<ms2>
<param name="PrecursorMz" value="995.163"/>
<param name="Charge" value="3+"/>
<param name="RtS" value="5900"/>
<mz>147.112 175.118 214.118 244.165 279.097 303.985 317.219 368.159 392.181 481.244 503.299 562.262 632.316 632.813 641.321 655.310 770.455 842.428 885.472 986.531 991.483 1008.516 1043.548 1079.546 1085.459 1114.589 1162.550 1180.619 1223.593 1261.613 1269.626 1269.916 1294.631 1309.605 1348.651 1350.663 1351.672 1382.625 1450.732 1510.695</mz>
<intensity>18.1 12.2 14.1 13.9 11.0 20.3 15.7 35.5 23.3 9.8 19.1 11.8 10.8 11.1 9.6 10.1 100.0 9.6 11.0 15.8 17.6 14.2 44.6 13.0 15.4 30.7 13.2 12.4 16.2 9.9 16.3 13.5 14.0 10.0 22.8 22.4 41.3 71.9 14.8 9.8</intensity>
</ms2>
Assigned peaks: {"147.112": "y1+", "317.219": "y3+", "503.299": "y4+", "770.455": "y7+", "885.472": "y8+", "986.531": "y9+", "1043.548": "y10+", "1114.589": "y11+", "1261.613": "y12+", "1348.651": "y13+", "214.118": "b2+", "562.262": "b5+", "991.483": "b9+", "1162.550": "b11+", "1309.605": "b12+"}
Possible peptides: {"VNYGQTTNINGFVGAVSM[+15.9949]AGTDPGLWAVK": "confident"}
Monoisotopic mass: 2982.4546 Da
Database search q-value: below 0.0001
Source protein: Prenylcysteine oxidase 1 (PCYOX1, F1N2K1)
Residues: 226-254
Protein's organism: Bos taurus
Probable co-eluting peptide: GYFIQPTVFSDVTDDMR (2+, m/z 995.97): y1+ 175.118, b3+ 368.159, b4+ 481.244, y9+ 1085.459, y12+ 1382.625

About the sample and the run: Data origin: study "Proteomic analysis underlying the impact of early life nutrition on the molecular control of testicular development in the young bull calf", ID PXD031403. organism=Bos taurus. Experimental condition: material: testes parenchyma. Cleaved with trypsin. Which instrument and fragmentation? Q Exactive and HCD.